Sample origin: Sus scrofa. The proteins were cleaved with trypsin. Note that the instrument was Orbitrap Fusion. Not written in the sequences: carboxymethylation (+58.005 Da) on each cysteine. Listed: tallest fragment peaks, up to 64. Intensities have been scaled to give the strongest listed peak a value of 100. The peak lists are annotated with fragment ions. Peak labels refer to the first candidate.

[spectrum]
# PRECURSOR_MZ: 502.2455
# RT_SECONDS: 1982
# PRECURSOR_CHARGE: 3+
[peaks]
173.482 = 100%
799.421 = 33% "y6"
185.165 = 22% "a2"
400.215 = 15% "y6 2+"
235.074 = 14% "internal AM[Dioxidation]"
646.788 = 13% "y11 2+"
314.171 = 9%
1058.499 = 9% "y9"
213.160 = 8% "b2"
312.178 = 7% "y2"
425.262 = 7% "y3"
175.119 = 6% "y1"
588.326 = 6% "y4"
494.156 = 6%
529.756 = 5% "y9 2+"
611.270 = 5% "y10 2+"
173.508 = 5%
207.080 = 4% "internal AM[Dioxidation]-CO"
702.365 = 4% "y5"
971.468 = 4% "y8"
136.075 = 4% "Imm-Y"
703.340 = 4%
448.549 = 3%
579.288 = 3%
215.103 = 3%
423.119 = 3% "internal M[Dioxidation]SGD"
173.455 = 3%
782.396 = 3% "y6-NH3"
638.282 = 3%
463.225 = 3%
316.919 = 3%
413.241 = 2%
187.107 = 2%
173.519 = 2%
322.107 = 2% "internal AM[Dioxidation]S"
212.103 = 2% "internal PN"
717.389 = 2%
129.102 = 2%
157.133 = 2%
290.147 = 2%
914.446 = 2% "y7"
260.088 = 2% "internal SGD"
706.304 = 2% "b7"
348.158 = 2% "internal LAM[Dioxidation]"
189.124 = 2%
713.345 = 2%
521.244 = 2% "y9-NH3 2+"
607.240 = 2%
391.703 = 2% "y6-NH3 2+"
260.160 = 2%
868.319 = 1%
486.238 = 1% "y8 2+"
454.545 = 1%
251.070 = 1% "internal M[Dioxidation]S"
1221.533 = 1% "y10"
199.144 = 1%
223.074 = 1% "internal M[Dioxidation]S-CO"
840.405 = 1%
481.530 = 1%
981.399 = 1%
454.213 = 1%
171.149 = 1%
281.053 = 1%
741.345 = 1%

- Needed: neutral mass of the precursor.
  The expression (m/z − 1.00728) × 3 evaluates to 1503.715 Da.

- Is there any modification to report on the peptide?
  Yes, the peptide has dioxidation on M4.

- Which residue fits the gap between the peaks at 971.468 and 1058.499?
  That is a gap of 87.031, so it matches serine (S) (residue mass 87.032).

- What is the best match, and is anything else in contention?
  VLAM[Dioxidation]SGDPNYLHR
Posterior probability: 0.90

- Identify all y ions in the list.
  y1, y2, y3, y4, y5, y6, y7, y8, y9, y10 and y11.

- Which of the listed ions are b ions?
  b2 and b7.

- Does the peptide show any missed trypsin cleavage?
  None.

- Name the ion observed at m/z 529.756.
  m/z 529.756 is due to y9 2+, that is, the last 9 residues (SGDPNYLHR), charge 2+.